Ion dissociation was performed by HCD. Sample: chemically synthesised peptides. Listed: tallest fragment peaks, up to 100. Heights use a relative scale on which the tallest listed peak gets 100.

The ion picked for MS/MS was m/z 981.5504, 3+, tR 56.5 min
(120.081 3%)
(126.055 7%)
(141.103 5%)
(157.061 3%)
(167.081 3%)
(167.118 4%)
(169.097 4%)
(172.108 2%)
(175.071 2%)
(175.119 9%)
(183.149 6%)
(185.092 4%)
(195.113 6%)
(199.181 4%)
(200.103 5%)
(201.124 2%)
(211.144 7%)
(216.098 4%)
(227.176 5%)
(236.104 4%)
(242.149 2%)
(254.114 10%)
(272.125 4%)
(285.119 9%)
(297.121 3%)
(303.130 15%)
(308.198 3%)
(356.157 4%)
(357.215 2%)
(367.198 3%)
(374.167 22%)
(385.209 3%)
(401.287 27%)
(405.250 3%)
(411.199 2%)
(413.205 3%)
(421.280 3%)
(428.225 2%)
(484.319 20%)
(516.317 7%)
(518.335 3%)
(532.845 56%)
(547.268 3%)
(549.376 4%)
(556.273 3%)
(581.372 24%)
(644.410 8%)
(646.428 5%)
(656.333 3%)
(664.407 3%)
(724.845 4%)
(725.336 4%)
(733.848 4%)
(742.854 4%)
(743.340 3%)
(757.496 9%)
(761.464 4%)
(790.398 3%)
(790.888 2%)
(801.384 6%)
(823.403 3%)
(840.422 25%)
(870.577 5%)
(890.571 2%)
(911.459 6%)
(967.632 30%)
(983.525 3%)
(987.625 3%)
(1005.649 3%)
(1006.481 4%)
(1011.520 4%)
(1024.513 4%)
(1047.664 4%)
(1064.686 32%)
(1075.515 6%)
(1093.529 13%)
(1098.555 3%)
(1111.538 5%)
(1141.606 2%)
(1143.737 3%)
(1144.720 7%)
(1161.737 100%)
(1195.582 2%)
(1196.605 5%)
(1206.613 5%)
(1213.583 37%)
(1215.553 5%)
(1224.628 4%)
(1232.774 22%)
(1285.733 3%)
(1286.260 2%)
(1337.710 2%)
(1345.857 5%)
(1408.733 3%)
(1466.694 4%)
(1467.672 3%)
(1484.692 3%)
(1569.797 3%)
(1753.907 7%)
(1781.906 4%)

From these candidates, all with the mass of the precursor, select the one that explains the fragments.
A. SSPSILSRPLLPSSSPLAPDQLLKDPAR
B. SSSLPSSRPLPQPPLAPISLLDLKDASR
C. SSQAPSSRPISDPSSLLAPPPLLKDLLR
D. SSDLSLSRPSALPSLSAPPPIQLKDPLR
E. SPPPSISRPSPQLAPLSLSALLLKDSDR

C (SSQAPSSRPISDPSSLLAPPPLLKDLLR). For the b and y ions, the match counts are 4 for A, 2 for B, 24 for C, 2 for D and 3 for E.

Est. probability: 99%
Fragment annotation: 175.119: y1, 401.287: y3, 516.317: y4, 644.410: y5, 757.496: y6, 870.577: y7, 967.632: y8, 484.319: y8++, 1064.686: y9, 532.845: y9++, 1161.737: y10, 581.372: y10++, 1232.774: y11, 1345.857: y12, 175.071: b2, 303.130: b3, 374.167: b4, 801.384: b8, 1011.520: b10, 1098.555: b11, 1213.583: b12, 1484.692: b15, 742.854: b15++, 1781.906: b18, 1047.664: y9-NH3, 1144.720: y10-NH3, 157.061: b2-H2O, 285.119: b3-H2O, 356.157: b4-H2O, 1195.582: b12-H2O, 1466.694: b15-H2O, 1467.672: b15-NH3, 733.848: b15-H2O++, 790.398: b16-H2O++, 790.888: b16-NH3++, 1141.606: b23-NH3++, 983.525: a10, 1753.907: a18, 141.103: internal AP-CO, 167.081: internal PS-H2O, 167.118: internal PP-CO, 169.097: internal AP, 172.108: internal QA-CO, 183.149: internal PI-CO, 185.092: internal PS, 195.113: internal PP, 199.181: internal LL-CO, 200.103: internal QA, 201.124: internal IS, 211.144: internal PI, 216.098: internal SQ, 227.176: internal LL, 254.114: internal PSS-H2O, 272.125: internal PSS, 308.198: internal PPL, 357.215: internal LKD, 385.209: internal PSSL, 405.250: internal PPPL, 413.205: internal PISD, 421.280: internal PPLL, 428.225: internal PSSR, 518.335: internal PPPLL, 549.376: internal PPLLK, 646.428: internal PPPLLK, 664.407: internal PPLLKD